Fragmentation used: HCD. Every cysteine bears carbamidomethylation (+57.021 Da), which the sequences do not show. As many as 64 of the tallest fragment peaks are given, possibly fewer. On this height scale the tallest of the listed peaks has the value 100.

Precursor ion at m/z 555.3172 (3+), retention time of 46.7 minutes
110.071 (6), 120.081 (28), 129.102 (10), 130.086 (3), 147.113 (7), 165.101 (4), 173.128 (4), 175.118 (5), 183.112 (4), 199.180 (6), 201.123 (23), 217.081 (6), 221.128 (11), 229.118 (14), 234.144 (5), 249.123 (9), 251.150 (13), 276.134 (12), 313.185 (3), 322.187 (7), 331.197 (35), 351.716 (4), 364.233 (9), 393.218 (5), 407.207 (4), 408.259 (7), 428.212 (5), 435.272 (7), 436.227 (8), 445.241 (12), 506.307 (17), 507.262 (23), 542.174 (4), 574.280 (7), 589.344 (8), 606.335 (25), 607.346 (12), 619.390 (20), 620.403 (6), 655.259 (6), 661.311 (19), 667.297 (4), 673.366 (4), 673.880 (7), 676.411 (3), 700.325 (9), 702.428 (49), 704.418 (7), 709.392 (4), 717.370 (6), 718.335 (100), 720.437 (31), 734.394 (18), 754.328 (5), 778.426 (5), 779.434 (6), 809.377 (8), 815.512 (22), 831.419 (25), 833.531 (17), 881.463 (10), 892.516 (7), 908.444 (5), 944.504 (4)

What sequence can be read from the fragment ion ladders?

The neutral mass of the precursor (m/z 555.3172, 3+) is 1662.930 Da.

y series from the C-terminal end, starting value H2O + H+ (19.018):
y1 147.113: +128.095 = K
y2 234.144: +87.031 = S
y3 331.197: +97.053 = P
y4 445.241: +114.044 = N
y5 574.280: +129.039 = E
y6 661.311: +87.031 = S
y7 718.335: +57.024 = G
y8 831.419: +113.084 = L/I
y9 944.504: +113.085 = L/I
Last y -> MH+ (whole peptide): 719.43 = a gap, left open

b ions in order from the N-terminus, measured from a proton (1.007):
b2 251.150: +250.143 = maybe H + L/I; order not shown
b3 364.233: +113.083 = L/I
b4 435.272: +71.039 = A
b5 506.307: +71.035 = A
b6 619.390: +113.083 = L/I
b7 720.437: +101.047 = T
b8 833.531: +113.094 = L/I

Putting the steps together: <250.143>LAALTLLGSENPSK. This is not a full sequence. Each L may be isoleucine.

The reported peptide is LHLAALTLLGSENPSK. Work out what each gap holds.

250.143 Da is LH, whose residues add up to 250.143.
Its calculated mass is 1662.930 Da, and the precursor gives 1662.930.

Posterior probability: 0.99
Peaks accounted for:
ion	m/z
y1	147.11
y2	234.14
y3	331.20
y4	445.24
y5	574.28
y6	661.31
y7	718.34
y8	831.42
y9	944.50
b2	251.15
b3	364.23
b4	435.27
b5	506.31
b6	619.39
b7	720.44
b8	833.53
y1-H2O	129.10
y1-NH3	130.09
y3-H2O	313.19
y4-NH3	428.21
y7-H2O	700.33
y8-H2O++	407.21
y12-H2O++	606.34
b7-H2O	702.43
b7-H2O++	351.72
b8-H2O	815.51
b8-H2O++	408.26
internal SE	217.08
internal HLA	322.19
immonium H	110.07